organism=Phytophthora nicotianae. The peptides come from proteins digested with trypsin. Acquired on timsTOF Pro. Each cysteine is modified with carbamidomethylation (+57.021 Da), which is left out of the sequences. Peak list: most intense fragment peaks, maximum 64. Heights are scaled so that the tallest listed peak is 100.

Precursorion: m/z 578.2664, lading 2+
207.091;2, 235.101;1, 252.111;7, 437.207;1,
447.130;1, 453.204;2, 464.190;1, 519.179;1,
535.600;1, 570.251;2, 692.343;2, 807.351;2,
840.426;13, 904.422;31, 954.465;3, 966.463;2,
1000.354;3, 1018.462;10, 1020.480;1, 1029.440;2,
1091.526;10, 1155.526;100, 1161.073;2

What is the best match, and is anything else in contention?
HNPDM(ox)IQER
Posterior probability: 99%

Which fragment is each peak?
y5+ at 692.343 | y7+ at 904.422 | y8+ at 1018.462 | b2+ at 252.111 | b4+ at 464.190 | y7-CH4SO+ at 840.426 | y8-CH4SO+ at 954.465 | parent+ at 1155.526

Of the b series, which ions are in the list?
b2 and b4.

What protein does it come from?
PX domain-containing protein (L917_00637, W2M056), residues 186 to 194; the same sequence is also encoded elsewhere (other genes: 3).

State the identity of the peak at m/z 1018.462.
The peak at m/z 1018.462 is y8+: the last 8 residues (NPDMIQER), charge 1+.